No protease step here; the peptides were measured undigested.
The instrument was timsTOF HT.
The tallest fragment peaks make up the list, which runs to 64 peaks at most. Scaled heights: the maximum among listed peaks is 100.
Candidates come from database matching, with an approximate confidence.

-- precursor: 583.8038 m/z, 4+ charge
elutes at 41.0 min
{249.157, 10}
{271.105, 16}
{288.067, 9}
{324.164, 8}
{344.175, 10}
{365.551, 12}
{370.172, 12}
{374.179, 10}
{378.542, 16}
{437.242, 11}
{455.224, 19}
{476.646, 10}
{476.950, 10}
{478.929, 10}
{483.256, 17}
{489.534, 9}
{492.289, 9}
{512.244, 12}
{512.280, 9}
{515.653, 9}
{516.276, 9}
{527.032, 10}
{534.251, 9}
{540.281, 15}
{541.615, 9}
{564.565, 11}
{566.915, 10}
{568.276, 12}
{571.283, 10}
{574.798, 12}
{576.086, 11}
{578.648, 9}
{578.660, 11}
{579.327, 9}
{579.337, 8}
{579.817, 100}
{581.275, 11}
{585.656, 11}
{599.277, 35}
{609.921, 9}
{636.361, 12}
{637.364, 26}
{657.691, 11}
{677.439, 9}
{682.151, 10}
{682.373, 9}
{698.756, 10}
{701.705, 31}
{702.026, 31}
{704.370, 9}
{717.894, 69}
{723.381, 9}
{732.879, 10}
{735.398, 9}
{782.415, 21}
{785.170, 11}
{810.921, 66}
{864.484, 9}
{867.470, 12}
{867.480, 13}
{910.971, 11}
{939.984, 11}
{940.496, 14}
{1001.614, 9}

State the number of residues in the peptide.
21 amino acid residues.

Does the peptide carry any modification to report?
No, there is none to report.

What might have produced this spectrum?
TGAPQGSLGEYLFERLTLKHD, probability 99%

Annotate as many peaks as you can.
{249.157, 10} ?
{271.105, 16} y2
{288.067, 9} ?
{324.164, 8} ?
{344.175, 10} ?
{365.551, 12} ?
{370.172, 12} internal PQGS
{374.179, 10} ?
{378.542, 16} ?
{437.242, 11} ?
{455.224, 19} b5
{476.646, 10} ?
{476.950, 10} ?
{478.929, 10} y11 3+
{483.256, 17} internal PQGSL
{489.534, 9} ?
{492.289, 9} ?
{512.244, 12} b6
{512.280, 9} y4
{515.653, 9} ?
{516.276, 9} ?
{527.032, 10} ?
{534.251, 9} ?
{540.281, 15} internal PQGSLG
{541.615, 9} ?
{564.565, 11} ?
{566.915, 10} ?
{568.276, 12} ?
{571.283, 10} a7
{574.798, 12} ?
{576.086, 11} ?
{578.648, 9} y14 3+
{578.660, 11} ?
{579.327, 9} ?
{579.337, 8} ?
{579.817, 100} y9 2+
{581.275, 11} b7-H2O
{585.656, 11} ?
{599.277, 35} b7
{609.921, 9} ?
{636.361, 12} y10 2+
{637.364, 26} ?
{657.691, 11} ?
{677.439, 9} ?
{682.151, 10} ?
{682.373, 9} ?
{698.756, 10} ?
{701.705, 31} y18 3+
{702.026, 31} ?
{704.370, 9} ?
{717.894, 69} y11 2+
{723.381, 9} ?
{732.879, 10} ?
{735.398, 9} ?
{782.415, 21} y12 2+
{785.170, 11} ?
{810.921, 66} y13 2+
{864.484, 9} ?
{867.470, 12} y14 2+
{867.480, 13} ?
{910.971, 11} b17 2+
{939.984, 11} ?
{940.496, 14} ?
{1001.614, 9} ?

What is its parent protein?
Ferritin light chain 1 (Ftl1, P29391), residues 163 to 183 (shared; other genes: 4).